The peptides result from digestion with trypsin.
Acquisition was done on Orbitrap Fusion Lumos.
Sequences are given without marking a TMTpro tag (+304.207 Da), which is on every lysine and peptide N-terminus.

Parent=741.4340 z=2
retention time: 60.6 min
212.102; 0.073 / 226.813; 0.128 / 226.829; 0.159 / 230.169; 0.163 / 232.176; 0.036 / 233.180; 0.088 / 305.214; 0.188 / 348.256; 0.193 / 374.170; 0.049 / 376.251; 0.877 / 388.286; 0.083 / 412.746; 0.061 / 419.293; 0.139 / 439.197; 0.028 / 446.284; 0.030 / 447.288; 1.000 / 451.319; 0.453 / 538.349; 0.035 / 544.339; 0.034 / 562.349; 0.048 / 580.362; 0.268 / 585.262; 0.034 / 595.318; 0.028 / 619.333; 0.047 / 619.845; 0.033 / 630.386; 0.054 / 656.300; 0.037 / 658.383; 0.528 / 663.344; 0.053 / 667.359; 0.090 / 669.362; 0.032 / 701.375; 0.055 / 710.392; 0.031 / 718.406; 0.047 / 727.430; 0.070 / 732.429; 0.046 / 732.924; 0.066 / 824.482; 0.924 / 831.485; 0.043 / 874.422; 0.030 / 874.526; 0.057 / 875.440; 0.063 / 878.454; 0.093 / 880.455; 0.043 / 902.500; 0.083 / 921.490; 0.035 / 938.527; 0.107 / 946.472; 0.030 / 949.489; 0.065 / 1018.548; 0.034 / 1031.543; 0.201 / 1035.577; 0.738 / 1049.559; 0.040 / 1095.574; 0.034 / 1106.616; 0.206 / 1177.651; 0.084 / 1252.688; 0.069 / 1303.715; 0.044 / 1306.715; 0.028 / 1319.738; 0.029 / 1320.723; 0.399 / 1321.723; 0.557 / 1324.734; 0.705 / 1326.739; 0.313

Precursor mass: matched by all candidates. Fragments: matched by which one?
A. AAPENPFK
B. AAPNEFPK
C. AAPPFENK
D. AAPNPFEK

Selected: D, AAPNPFEK. The b and y ion matches total 8 for A, 11 for B, 8 for C and 14 for D.

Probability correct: 99%
Interpreted peaks: 212.10: internal PN | 305.21: tag ion | 348.26: a1 | 374.17: internal PFE | 376.25: b1 | 412.75: y4^2 | 419.29: a2 | 447.29: b2 | 451.32: y1 | 544.34: b3 | 562.35: y2-H2O | 580.36: y2 | 585.26: internal PNPFE | 630.39: a4 | 658.38: b4 | 727.43: y3 | 732.43: p-H2O^2 | 732.92: p-NH3^2 | 824.48: y4 | 902.50: b6 | 921.49: y5-NH3 | 938.53: y5 | 1018.55: y6-NH3 | 1031.54: b7 | 1035.58: y6 | 1106.62: y7